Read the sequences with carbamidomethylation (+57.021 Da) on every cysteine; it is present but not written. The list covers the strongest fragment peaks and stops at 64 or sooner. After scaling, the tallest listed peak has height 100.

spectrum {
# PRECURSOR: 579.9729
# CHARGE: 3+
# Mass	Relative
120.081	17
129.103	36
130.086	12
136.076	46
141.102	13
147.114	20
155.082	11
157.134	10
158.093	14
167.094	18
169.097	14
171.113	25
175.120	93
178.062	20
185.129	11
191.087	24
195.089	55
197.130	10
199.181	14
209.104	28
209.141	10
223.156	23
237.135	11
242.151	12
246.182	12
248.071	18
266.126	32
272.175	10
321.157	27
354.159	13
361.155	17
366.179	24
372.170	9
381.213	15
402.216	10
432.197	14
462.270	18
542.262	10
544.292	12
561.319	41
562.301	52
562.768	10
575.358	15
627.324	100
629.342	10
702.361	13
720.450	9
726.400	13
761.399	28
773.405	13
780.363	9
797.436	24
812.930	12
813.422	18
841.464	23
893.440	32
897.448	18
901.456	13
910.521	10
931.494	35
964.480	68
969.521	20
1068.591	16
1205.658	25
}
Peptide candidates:
1. IGAYQHVQEHLVTSR, very high, 99%
Precursor mass error: +0.6 ppm
Bond coverage: 10 of 14
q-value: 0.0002
Protein: Acryloyl-CoA reductase (NADH) (acrC, A0ABY3ZDL0)
Position in protein: 281-295
Taxon: Streptomyces rimosus
Precursor neutral mass: 1736.897 Da
Order not shown by the fragments: Y4-Q5, E9-H10, V12-S14
Identified fragments: [(136.076, "Imm-Y"), (158.093, "y(1)-NH3"), (171.113, "b(2)"), (175.120, "y(1)"), (242.151, "b(3)"), (462.270, "y(4)"), (575.358, "y(5)"), (773.405, "b(14)-H2O(2+)"), (812.930, "y(14)(2+)"), (841.464, "y(7)"), (897.448, "b(8)"), (969.521, "y(8)"), (1068.591, "y(9)"), (1205.658, "y(10)")]

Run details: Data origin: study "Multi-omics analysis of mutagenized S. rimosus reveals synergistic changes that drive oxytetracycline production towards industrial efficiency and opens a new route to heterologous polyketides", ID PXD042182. Biological source: Streptomyces rimosus subsp. rimosus. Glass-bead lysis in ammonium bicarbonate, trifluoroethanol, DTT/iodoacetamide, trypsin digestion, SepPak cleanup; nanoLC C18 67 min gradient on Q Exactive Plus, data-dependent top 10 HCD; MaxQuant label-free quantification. Experimental condition: material: cells. Digestion was done with trypsin. The peak lists were processed by MaxQuant, which moves fragments of known charge to their 1+ m/z.